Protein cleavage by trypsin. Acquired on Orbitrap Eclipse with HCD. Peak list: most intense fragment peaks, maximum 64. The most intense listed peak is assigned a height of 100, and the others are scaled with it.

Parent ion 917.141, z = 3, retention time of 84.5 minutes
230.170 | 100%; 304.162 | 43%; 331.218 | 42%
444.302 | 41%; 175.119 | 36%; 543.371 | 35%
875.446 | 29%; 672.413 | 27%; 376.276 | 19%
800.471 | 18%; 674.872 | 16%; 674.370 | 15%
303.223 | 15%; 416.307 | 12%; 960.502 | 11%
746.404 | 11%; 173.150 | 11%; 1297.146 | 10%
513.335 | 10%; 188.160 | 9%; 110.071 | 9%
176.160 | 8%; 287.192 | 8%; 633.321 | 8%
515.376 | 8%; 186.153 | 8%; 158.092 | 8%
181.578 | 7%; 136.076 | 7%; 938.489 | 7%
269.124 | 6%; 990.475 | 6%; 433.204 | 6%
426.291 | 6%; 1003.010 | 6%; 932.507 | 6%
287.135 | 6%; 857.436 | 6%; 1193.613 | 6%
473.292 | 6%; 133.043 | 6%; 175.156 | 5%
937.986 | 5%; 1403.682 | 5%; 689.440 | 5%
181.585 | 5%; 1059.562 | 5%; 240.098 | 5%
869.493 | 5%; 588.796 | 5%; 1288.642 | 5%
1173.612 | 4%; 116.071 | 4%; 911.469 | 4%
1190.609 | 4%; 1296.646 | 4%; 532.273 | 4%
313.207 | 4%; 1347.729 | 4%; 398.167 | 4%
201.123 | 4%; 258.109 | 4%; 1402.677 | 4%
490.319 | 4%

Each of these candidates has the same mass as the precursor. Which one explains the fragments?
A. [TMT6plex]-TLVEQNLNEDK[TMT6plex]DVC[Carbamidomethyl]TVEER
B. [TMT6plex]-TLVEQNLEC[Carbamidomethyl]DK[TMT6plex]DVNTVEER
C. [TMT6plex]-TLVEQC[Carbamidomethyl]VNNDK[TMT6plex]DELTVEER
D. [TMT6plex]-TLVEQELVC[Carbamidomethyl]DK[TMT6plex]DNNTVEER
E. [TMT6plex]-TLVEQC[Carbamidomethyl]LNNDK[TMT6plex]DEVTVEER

Selected: C, [TMT6plex]-TLVEQC[Carbamidomethyl]VNNDK[TMT6plex]DELTVEER. b and y ion matches: 10 for A, 10 for B, 20 for C, 10 for D and 11 for E.

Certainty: very strong
Matched peaks:
Imm-C(cam): 133.043
y1-NH3: 158.092
y1: 175.119
TV internal: 201.123
cleaved tag: 230.170
EQ-H2O internal: 240.098
EQ internal: 258.109
y2-NH3: 287.135
a1: 303.223
y2: 304.162
b1: 331.218
a2: 416.307
b2-H2O: 426.291
y3: 433.204
b2: 444.302
DK[TMT6plex] internal: 473.292
a3: 515.376
y4: 532.273
b3: 543.371
y5: 633.321
b4: 672.413
y9 2+: 674.370
y9 2+ M+1: 674.872
y6: 746.404
b5: 800.471
y7-H2O: 857.436
y7: 875.446
prec-NH3 3+: 911.469
a6: 932.507
b12 2+: 937.986
b12 2+ M+1: 938.489
b6: 960.502
y8: 990.475
b7: 1059.562
b8: 1173.612
y9: 1347.729
b10: 1402.677
b10 M+1: 1403.682